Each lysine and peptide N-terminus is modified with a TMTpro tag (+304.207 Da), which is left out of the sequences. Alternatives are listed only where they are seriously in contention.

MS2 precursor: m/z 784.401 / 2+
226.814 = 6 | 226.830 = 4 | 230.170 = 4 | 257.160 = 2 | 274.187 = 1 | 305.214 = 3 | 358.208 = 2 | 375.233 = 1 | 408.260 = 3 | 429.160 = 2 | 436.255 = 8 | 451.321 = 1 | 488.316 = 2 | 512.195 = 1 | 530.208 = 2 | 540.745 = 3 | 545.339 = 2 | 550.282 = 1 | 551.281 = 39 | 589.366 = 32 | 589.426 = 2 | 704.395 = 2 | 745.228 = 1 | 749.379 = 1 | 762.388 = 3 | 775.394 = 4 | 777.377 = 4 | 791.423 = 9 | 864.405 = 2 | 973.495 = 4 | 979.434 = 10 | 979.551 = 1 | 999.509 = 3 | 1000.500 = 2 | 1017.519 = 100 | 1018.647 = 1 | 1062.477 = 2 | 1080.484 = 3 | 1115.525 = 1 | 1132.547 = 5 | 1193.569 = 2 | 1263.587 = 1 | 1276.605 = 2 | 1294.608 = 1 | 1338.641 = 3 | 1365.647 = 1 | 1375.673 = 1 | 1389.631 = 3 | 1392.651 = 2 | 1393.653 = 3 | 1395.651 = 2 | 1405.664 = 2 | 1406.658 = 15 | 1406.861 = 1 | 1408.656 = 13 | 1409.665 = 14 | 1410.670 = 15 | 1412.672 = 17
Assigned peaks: 1017.519 y9; 551.281 b2; 589.366 y5; 979.434 b6; 791.423 y7; 436.255 b1; 1132.547 y10; 777.377 b4; 775.394 precursor-H2O^2; 305.214 cleaved tag; 1080.484 b7; 408.260 a1; 999.509 y9-H2O; 864.405 b5; 1276.605 b9-H2O; 1000.500 y9-NH3; 1193.569 b8; 257.160 y2-NH3; 488.316 y4; 1062.477 b7-H2O; 704.395 y6; 530.208 internal PESDT; 358.208 y3-NH3; 429.160 internal DPES; 1294.608 b9; 1115.525 y10-NH3; 274.187 y2; 1375.673 b10-H2O; 749.379 a4; 375.233 y3
Assignment: MDPESDTLTVR
Match probability: 99%
Modifications: only the fixed ones
Elemental formula: C59[13C]7H111N15[15N]2O24S
Calculated mass: 1566.7884 Da
Explained intensity: 66%
Bond coverage: 8 of 10
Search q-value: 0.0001
Source protein: Cis/trans isomerase (cti, Q6MMH8)
Location: 708-718
Precursor neutral mass: 1566.787 Da

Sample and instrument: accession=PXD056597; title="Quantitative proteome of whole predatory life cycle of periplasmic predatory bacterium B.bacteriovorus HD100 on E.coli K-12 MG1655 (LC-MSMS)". Organism: Bdellovibrio bacteriovorus HD100. Recorded for this sample: strain: HD100 and K-12 MG1655; material: cell pellet; genotype: wild type; medium: Ca/HEPES buffer. The peptides result from digestion with trypsin. The instrument used was Orbitrap Fusion Lumos.